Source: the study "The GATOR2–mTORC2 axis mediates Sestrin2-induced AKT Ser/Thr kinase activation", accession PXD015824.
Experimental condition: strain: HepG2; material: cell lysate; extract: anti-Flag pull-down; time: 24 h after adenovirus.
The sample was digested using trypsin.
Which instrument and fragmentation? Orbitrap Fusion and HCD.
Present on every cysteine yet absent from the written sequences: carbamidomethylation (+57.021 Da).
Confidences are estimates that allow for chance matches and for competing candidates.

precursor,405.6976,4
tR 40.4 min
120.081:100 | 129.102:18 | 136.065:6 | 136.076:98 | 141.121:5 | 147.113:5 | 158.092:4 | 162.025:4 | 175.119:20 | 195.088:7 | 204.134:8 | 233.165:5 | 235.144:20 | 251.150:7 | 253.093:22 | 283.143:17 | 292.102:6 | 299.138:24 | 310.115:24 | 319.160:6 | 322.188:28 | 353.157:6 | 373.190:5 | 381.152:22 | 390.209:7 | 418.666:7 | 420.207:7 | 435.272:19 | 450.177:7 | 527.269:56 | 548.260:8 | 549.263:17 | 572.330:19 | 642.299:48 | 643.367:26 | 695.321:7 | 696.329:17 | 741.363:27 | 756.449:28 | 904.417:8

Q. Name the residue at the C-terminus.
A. It is arginine (R).

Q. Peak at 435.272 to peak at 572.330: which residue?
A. Delta = 137.058; match: histidine (H) (residue mass 137.059).

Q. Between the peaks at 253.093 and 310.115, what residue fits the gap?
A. For a gap of 57.022, the match is glycine (G), with residue mass 57.021.

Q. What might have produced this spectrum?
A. HDGASSDGHLAHIFR
Estimated probability: 99%

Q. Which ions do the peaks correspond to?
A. y(1) = 175.119, y(2) = 322.188, y(3) = 435.272, y(4) = 572.330, y(5) = 643.367, y(6) = 756.449, b(2) = 253.093, b(3) = 310.115, b(4) = 381.152, y(1)-NH3 = 158.092, b(3)-H2O = 292.102, b(5)-H2O = 450.177, a(4) = 353.157, int(GH) = 195.088, int(HL) = 251.150, immonium F = 120.081